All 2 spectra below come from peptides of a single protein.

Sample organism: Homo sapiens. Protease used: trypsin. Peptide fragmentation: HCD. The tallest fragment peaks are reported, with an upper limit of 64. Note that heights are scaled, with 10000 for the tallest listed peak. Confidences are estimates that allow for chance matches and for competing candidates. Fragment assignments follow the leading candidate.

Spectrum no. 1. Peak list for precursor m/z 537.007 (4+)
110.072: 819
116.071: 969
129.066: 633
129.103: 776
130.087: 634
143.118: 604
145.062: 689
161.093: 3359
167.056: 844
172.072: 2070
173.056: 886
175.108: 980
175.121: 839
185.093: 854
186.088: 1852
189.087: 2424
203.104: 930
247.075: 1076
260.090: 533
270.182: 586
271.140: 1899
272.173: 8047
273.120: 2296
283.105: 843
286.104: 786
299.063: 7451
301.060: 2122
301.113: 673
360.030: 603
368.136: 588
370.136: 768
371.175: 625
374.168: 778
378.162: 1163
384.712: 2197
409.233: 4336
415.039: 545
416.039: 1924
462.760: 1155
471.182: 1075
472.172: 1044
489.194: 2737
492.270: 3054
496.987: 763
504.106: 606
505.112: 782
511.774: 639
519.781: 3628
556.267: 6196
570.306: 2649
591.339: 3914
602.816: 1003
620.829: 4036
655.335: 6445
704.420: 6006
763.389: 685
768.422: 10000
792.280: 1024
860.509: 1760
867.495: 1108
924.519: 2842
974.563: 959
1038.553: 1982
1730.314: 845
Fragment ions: 110.072 H immonium, 145.062 internal DG-CO, 161.093 a2, 172.072 internal NG, 173.056 internal DG, 175.108 internal TT-CO, 175.121 y1, 185.093 internal TT-H2O, 186.088 internal GQ, 189.087 b2, 203.104 internal TT, 247.075 internal MD, 260.090 internal SDG, 270.182 internal GVL, 271.140 internal NGV, 272.173 y2, 273.120 internal TNG, 286.104 b3-H2O, 301.113 internal DGQ, 374.168 internal TTNG, 384.712 y6++, 409.233 y3, 462.760 y8++, 471.182 b5-H2O, 472.172 b5-NH3, 489.194 b5, 492.270 y4-CH4SO, 519.781 y9++, 556.267 y4, 570.306 y10++, 591.339 y5-CH4SO, 620.829 y11++, 655.335 y5, 704.420 y6-CH4SO, 763.389 y14++, 768.422 y6, 792.280 b8, 860.509 y8-CH4SO, 867.495 y7, 924.519 y8, 1038.553 y9
Rank 1: TSDGQMDGLTTNGVLVM(ox)HPR
Chance of being right: 99%
Close rivals: none found

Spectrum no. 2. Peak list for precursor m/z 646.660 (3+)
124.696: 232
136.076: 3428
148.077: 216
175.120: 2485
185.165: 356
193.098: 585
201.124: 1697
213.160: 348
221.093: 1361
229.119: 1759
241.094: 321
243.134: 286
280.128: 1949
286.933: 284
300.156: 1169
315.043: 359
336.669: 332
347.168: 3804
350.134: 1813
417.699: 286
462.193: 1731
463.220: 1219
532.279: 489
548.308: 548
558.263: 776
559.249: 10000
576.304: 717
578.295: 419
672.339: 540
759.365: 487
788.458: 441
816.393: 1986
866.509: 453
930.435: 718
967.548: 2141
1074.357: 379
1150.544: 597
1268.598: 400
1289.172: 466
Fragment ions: 136.076 Y immonium, 175.120 y1, 185.165 internal IV-CO, 193.098 a2, 201.124 internal SL, 213.160 internal IV, 221.093 b2, 243.134 internal EL, 280.128 y5++, 300.156 internal GEL, 336.669 y6++, 347.168 y3, 350.134 b3, 462.193 y4, 463.220 b4, 548.308 a5, 559.249 y5, 576.304 b5, 672.339 y6, 759.365 y7, 788.458 b7, 816.393 y8, 930.435 y9
Rank 1: YGELIVLGYNGSLPN(deam)GDR
Chance of being right: 99%
Close rivals: none found

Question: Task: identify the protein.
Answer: E3 ubiquitin-protein ligase pellino homolog 1 (PELI1, Q96FA3).

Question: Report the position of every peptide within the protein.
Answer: YGELIVLGYNGSLPNGDR (17-34), TSDGQMDGLTTNGVLVMHPR (175-194).

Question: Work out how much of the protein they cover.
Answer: 38 of 418 residues covered (9%).